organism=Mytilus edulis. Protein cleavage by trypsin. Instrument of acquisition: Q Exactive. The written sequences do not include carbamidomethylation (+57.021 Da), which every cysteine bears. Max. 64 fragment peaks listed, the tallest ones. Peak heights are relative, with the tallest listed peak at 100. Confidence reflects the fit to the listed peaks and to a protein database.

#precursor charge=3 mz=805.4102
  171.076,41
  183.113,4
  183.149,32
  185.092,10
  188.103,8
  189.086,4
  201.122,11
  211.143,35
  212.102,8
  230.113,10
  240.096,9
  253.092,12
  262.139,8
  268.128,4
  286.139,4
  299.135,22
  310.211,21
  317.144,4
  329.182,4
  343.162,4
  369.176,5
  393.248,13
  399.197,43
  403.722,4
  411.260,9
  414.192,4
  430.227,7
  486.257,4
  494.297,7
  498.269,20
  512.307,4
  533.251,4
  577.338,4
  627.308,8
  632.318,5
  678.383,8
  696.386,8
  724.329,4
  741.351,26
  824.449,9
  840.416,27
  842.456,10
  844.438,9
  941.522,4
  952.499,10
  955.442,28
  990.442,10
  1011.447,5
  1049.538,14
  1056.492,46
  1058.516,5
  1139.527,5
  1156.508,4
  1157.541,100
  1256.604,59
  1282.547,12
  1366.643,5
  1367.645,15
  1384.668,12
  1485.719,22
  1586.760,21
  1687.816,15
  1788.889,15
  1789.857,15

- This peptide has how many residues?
  The peptide has 22 residues.

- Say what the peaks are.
  262.139 y(2), 399.197 y(3), 498.269 y(4), 627.308 y(5), 741.351 y(6), 840.416 y(7), 955.442 y(8), 1056.492 y(9), 1157.541 y(10), 1256.604 y(11), 1384.668 y(12), 1485.719 y(13), 1586.760 y(14), 1687.816 y(15), 1049.538 y(19)++, 189.086 b(2), 317.144 b(3), 414.192 b(4), 724.329 y(6)-NH3, 1139.527 y(10)-H2O, 1366.643 y(12)-H2O, 1367.645 y(12)-NH3, 171.076 b(2)-H2O, 299.135 b(3)-H2O, 183.113 internal VT-H2O, 183.149 internal PI-CO, 201.122 internal VT, 211.143 internal PI, 212.102 internal TQ-H2O, 230.113 internal TQ, 253.092 internal HD, 310.211 internal PIV, 329.182 internal TQV, 343.162 internal VNE, 411.260 internal PIVT, 430.227 internal TTQV, 512.307 internal PIVTT

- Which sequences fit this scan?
  STQPIVTTTTQVTTDVNEVHDK
Estimated probability: 99%